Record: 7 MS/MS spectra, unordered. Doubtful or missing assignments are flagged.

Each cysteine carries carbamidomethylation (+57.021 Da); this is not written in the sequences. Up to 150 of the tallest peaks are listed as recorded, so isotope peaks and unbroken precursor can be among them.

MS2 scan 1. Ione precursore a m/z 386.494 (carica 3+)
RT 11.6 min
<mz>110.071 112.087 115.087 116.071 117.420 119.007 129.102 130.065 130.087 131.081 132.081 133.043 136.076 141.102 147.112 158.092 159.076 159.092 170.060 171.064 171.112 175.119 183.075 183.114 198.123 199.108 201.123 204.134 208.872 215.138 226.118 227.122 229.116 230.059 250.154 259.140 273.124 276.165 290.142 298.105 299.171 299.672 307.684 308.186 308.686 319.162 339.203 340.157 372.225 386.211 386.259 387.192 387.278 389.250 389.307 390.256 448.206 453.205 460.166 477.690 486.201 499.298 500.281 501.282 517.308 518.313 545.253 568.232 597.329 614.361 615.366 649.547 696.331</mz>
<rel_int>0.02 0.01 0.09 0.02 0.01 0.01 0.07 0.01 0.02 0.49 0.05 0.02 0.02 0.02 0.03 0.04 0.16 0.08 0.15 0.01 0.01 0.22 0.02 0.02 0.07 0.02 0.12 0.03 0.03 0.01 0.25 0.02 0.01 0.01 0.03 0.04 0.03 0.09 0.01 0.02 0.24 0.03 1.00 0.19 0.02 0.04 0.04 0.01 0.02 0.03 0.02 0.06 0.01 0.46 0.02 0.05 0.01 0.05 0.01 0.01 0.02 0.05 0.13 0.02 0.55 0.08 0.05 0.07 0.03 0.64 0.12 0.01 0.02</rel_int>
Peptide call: WCDKDYDR
Est. probability: 0.90
Neutral mass: 1156.460 Da
Fragment annotation: 112.087 imm. R-NH3 | 133.043 imm. C(cam) | 136.076 imm. Y | 158.092 y1-NH3 | 159.092 imm. W | 175.119 y1 | 273.124 y2-NH3 | 290.142 y2 | 340.157 y5-NH3++ | 453.205 y3 | 477.690 y7-NH3++ | 486.201 y7++ | 568.232 y4 | 696.331 y5

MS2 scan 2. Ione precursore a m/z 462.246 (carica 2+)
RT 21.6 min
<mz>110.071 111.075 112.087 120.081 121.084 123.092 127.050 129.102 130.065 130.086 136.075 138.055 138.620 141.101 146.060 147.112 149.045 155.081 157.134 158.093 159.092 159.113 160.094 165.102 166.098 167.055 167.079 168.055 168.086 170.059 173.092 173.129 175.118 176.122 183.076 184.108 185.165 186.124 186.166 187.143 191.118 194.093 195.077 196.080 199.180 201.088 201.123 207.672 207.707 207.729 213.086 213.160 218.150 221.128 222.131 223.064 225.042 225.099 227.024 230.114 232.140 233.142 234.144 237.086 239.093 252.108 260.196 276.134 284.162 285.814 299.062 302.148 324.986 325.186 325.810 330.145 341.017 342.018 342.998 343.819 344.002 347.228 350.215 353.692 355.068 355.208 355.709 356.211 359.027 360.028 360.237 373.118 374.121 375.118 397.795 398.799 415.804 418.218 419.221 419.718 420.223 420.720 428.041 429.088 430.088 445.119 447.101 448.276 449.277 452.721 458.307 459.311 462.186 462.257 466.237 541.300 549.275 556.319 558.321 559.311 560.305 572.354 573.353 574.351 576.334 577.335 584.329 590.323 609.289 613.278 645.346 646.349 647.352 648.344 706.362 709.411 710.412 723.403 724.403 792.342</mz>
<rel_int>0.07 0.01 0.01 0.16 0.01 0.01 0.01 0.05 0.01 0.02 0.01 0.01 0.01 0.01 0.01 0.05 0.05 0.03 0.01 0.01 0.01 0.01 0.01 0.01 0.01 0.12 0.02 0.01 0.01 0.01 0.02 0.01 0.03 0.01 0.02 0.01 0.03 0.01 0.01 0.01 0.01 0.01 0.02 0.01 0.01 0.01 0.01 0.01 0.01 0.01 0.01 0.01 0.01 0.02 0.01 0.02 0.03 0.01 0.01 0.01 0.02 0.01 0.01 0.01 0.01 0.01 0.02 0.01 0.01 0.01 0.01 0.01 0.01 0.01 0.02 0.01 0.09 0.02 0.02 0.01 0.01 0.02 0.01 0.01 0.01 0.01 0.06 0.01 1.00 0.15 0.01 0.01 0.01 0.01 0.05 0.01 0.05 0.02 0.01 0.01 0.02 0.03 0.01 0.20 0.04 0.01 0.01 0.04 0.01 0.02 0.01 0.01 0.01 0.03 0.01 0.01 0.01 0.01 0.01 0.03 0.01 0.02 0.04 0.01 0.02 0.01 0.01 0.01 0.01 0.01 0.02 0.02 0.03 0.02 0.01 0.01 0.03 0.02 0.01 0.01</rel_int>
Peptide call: EAFQTSLK
Est. probability: 0.98
Neutral mass: 922.477 Da
Fragment annotation: 120.081 imm. F | 121.084 imm. F 13C | 129.102 y1-H2O | 130.086 y1-NH3 | 147.112 y1 | 173.092 a2 | 183.076 b2-H2O | 201.088 b2 | 260.196 y2 | 330.145 b3-H2O | 347.228 y3 | 353.692 y6-NH3++ | 448.276 y4 | 449.277 y4 13C | 558.321 y5-H2O | 559.311 y5-NH3 | 576.334 y5 | 577.335 y5 13C | 723.403 y6 | 724.403 y6 13C

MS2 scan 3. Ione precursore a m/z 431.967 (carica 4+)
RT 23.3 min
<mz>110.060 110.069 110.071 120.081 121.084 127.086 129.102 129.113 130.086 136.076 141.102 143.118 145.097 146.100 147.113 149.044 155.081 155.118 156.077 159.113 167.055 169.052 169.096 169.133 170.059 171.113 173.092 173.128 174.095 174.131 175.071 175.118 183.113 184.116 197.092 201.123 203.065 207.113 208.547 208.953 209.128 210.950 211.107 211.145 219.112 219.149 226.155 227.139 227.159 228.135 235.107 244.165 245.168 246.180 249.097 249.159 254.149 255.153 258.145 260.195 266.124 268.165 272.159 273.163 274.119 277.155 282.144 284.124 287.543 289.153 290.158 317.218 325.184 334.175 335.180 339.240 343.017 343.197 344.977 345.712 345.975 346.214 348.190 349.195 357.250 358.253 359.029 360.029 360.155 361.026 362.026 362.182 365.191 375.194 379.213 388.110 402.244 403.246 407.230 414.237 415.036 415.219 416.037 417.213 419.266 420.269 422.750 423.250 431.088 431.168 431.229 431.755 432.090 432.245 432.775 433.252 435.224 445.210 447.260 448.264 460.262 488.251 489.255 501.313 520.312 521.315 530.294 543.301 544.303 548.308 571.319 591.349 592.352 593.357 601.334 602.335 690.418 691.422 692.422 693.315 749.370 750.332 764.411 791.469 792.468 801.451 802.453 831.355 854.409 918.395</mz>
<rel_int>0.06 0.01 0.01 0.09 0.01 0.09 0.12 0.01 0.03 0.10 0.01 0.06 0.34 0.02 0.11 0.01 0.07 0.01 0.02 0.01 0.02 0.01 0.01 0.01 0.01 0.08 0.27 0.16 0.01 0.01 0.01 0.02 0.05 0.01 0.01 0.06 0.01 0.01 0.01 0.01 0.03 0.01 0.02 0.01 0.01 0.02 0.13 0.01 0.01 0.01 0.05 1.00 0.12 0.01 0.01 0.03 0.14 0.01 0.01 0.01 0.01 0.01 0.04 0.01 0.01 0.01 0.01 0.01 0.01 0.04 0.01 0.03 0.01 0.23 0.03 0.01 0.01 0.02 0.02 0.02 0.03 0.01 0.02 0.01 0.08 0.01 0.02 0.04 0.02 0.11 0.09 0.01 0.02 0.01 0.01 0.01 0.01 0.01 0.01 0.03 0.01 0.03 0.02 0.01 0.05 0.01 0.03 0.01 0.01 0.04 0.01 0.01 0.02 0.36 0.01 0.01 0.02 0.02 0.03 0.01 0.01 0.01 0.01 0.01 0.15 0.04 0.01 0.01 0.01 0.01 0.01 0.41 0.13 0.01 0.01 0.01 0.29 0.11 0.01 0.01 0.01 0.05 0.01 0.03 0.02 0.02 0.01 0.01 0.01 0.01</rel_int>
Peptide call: not identified
Neutral mass: 1723.839 Da

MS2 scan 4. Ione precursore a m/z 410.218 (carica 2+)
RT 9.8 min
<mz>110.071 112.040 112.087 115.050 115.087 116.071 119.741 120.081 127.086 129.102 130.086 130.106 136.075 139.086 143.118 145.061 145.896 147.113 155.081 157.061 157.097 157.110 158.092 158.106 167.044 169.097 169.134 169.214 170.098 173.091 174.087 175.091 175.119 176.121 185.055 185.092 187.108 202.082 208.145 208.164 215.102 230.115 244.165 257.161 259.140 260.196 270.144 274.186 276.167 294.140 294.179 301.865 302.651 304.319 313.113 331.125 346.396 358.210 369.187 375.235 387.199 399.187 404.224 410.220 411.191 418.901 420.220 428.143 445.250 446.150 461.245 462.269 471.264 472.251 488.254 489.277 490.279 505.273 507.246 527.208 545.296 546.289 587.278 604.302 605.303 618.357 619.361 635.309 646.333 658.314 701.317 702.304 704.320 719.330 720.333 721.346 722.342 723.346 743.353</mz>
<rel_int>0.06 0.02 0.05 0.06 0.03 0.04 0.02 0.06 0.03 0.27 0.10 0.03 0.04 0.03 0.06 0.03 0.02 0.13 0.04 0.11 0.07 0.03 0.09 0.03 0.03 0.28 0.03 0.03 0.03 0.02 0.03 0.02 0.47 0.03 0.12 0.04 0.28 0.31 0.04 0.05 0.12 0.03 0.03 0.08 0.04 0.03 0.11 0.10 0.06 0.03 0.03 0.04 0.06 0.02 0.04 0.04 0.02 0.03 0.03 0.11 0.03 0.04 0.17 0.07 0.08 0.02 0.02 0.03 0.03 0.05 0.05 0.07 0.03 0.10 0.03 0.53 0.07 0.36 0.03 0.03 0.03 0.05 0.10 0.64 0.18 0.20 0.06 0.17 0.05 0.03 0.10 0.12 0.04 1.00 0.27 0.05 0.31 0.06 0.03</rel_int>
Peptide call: SNITQTR
Est. probability: 0.90
Neutral mass: 818.421 Da
Fragment annotation: 112.087 imm. R-NH3 | 157.110 y1-H2O | 158.092 y1-NH3 | 174.087 a2 | 175.119 y1 | 176.121 y1 13C | 185.055 b2-NH3 | 202.082 b2 | 259.140 y2-NH3 | 276.167 y2 | 387.199 y3-NH3 | 399.187 b4-NH3 | 404.224 y3 | 410.220 parent++ | 505.273 y4 | 618.357 y5 | 619.361 y5 13C

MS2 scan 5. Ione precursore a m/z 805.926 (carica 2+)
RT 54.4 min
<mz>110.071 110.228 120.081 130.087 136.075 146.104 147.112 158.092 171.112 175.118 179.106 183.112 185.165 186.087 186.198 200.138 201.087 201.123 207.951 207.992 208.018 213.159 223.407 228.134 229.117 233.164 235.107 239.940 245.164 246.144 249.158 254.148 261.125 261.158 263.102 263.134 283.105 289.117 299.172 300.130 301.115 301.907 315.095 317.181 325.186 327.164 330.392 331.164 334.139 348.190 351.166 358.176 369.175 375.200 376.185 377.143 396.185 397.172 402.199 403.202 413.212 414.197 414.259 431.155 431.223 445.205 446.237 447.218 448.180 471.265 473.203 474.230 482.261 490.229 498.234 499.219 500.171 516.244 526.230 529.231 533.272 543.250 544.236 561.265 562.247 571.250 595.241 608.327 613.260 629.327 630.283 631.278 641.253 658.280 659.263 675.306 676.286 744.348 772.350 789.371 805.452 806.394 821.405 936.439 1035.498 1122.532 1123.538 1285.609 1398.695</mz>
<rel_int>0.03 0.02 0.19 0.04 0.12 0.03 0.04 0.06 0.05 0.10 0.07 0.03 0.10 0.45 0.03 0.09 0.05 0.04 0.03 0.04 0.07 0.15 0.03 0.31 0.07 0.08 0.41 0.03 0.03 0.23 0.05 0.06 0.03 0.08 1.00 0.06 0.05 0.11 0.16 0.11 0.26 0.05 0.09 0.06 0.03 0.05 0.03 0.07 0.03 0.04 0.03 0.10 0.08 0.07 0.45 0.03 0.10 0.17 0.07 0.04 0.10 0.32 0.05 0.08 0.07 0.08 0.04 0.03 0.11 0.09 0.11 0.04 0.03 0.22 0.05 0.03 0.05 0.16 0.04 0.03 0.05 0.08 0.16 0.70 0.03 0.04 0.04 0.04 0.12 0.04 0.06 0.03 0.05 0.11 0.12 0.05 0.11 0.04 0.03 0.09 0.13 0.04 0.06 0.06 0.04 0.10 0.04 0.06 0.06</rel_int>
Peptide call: IVLYSVDFQEIER
Est. probability: 0.80
Neutral mass: 1609.837 Da
Fragment annotation: 120.081 imm. F | 136.075 imm. Y | 158.092 y1-NH3 | 175.118 y1 | 185.165 a2 | 213.159 b2 | 402.199 y6-H2O++ | 821.405 y6 | 936.439 y7 | 1035.498 y8 | 1122.532 y9 | 1123.538 y9 13C | 1285.609 y10 | 1398.695 y11

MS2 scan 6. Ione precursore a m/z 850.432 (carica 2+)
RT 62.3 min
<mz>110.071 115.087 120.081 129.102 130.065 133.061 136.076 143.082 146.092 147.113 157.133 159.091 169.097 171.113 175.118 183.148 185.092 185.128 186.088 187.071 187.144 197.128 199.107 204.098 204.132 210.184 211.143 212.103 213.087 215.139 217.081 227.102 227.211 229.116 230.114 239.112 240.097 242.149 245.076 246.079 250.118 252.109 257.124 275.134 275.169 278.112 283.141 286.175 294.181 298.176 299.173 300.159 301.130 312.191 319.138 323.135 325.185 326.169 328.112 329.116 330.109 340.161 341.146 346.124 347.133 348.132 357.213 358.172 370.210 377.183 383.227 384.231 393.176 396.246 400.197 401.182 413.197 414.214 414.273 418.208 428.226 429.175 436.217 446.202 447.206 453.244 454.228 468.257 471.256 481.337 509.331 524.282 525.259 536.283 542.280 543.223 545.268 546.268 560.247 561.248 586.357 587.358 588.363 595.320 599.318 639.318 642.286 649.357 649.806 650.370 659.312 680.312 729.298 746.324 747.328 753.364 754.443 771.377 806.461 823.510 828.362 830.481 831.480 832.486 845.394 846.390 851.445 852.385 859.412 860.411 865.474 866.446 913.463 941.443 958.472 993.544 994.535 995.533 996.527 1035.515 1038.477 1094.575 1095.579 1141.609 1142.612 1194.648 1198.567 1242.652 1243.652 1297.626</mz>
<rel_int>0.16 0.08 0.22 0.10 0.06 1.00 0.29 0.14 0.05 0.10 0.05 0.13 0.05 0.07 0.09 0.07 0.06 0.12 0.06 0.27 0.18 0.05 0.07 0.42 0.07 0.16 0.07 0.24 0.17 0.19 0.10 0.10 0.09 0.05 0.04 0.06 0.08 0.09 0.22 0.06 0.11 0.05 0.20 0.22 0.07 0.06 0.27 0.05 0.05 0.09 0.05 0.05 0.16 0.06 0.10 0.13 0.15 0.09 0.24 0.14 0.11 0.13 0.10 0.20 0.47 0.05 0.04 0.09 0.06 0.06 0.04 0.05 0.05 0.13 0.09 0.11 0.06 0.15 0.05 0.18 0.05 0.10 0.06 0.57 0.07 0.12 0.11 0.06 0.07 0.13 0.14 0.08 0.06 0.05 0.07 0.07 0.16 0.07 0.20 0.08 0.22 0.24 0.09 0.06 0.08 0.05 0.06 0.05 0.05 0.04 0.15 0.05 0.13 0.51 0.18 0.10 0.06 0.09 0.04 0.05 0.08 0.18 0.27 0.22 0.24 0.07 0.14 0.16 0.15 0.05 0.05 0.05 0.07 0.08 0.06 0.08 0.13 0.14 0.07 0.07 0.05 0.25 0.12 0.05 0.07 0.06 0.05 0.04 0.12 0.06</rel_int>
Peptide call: DETLTFYPFPTLAGK
Est. probability: 0.85
Neutral mass: 1698.849 Da
Fragment annotation: 120.081 imm. F | 129.102 y1-H2O | 136.076 imm. Y | 147.113 y1 | 204.132 y2 | 217.081 a2 | 245.076 b2 | 246.079 b2 13C | 275.169 y3 | 328.112 b3-H2O | 346.124 b3 | 560.247 b5 | 561.248 b5 13C | 586.357 y6 | 830.481 y8 | 852.385 b7-H2O | 993.544 y9

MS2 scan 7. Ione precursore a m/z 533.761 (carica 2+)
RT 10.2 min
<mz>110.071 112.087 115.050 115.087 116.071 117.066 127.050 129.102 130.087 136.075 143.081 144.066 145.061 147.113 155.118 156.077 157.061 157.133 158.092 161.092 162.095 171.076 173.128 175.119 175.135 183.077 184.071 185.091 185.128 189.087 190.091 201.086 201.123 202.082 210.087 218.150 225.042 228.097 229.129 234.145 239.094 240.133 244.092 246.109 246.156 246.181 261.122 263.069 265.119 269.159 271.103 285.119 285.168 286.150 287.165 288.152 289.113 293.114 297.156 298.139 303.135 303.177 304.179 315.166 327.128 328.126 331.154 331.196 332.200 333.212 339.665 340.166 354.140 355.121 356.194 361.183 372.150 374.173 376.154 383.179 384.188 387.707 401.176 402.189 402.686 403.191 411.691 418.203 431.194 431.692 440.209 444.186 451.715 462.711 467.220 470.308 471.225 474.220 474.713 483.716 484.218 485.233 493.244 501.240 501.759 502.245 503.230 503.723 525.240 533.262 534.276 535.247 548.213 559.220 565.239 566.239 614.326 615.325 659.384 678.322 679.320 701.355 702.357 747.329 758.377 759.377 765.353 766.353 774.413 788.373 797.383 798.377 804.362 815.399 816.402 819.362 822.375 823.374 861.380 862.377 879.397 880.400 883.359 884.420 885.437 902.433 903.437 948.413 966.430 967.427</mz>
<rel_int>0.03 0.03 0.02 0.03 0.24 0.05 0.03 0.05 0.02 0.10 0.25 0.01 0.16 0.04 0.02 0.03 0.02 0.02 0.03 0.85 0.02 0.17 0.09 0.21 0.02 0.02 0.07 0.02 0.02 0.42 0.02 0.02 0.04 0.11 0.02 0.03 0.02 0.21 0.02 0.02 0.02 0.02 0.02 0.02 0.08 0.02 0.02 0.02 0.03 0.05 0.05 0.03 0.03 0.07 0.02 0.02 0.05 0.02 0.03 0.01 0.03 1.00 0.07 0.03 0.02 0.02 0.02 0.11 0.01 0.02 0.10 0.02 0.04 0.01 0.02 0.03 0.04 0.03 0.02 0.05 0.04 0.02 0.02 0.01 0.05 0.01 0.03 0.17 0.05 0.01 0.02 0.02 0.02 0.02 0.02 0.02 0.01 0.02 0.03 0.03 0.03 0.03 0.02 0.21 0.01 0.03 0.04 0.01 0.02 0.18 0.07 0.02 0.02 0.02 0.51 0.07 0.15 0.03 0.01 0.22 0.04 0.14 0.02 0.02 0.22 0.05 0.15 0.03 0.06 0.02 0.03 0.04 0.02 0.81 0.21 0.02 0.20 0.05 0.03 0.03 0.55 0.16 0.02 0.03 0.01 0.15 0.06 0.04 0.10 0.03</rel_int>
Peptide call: unassigned
Neutral mass: 1065.507 Da

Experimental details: Protease for the digest: trypsin. Fragmentation was carried out by HCD, with Q Exactive as the instrument.